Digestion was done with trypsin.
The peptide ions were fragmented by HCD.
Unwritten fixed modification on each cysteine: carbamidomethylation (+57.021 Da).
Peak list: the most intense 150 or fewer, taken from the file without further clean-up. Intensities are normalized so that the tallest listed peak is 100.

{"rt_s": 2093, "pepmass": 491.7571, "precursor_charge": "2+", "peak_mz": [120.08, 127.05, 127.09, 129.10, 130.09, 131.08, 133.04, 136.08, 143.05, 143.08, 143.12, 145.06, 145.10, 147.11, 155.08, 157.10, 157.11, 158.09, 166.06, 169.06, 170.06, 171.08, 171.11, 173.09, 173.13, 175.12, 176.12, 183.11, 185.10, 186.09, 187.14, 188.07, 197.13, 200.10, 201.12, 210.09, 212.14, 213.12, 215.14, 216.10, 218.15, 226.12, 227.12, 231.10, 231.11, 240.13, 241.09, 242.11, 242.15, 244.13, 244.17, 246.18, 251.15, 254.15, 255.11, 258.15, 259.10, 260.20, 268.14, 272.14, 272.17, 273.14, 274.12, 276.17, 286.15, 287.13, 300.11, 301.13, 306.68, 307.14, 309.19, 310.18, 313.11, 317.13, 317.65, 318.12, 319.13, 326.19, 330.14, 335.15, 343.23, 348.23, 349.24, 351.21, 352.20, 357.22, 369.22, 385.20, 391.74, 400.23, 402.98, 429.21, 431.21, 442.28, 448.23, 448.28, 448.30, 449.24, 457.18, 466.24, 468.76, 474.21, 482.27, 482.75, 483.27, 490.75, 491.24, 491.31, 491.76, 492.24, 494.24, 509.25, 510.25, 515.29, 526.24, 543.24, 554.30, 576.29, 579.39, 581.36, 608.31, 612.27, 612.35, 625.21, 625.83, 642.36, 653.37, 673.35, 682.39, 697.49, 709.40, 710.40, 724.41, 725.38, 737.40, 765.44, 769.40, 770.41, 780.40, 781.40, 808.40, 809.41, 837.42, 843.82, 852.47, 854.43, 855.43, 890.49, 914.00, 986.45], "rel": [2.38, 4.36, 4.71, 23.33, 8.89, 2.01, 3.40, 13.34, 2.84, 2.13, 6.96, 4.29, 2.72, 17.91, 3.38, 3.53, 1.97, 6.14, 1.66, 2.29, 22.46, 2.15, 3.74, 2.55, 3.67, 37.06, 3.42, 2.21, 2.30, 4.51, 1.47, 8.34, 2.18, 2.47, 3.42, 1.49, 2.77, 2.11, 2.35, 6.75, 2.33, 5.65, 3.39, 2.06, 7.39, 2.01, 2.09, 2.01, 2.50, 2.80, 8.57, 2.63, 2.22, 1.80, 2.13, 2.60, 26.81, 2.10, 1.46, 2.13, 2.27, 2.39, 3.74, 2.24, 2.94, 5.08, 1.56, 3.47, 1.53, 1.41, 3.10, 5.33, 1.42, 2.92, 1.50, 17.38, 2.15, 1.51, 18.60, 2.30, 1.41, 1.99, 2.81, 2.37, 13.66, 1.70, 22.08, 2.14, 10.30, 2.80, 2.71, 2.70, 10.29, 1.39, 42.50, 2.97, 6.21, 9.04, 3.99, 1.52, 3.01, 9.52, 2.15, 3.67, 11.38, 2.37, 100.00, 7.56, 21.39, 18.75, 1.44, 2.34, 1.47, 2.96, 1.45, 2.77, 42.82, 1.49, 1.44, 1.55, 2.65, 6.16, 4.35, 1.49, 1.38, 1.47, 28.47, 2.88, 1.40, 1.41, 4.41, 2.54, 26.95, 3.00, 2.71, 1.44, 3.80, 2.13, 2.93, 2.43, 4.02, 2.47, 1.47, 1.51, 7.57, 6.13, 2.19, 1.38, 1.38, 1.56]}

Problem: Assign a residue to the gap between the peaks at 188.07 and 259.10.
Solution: For a gap of 71.03, the match is alanine (A), with residue mass 71.04.

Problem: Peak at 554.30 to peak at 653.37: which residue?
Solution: Gap 99.07: valine (V), residue mass 99.07.

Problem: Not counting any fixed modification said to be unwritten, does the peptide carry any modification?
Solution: Yes. Modification list: carbamylation on the N-terminus.

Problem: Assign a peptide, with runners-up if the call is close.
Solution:
#1 [+43.0058]-SGAAVANPPR 99%

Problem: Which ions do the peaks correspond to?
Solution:
175.12  y1 +R
272.17  y2 +P
369.22  y3 +P
483.27  y4 +N
554.30  y5 +A
653.37  y6 +V
724.41  y7 +A
852.47  y9 +GA
188.07  b2 +[+43.0058]-SG
259.10  b3 +A
330.14  b4 +A
429.21  b5 +V
808.40  b9
157.11  y1-H2O
158.09  y1-NH3
351.21  y3-H2O
352.20  y3-NH3
466.24  y4-NH3
170.06  b2-H2O
241.09  b3-H2O
231.11  a3
780.40  a9
482.75  precursor-H2O++
491.76  precursor++
143.08  int. AA
143.12  int. AV-CO
171.11  int. AV
186.09  int. AN
200.10  int. GAA
242.15  int. AAV
176.12  y1 iso1
781.40  a9 iso1
809.41  b9 iso1

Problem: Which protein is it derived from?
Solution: Phospholipid phosphatase-related protein type 3 (PLPPR3, Q6T4P5), residues 526 to 535.

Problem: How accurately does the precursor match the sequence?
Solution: Taking 491.7569 as the calculated m/z, the error equals +0.5 ppm.

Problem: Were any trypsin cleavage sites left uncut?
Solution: Missed sites: 0.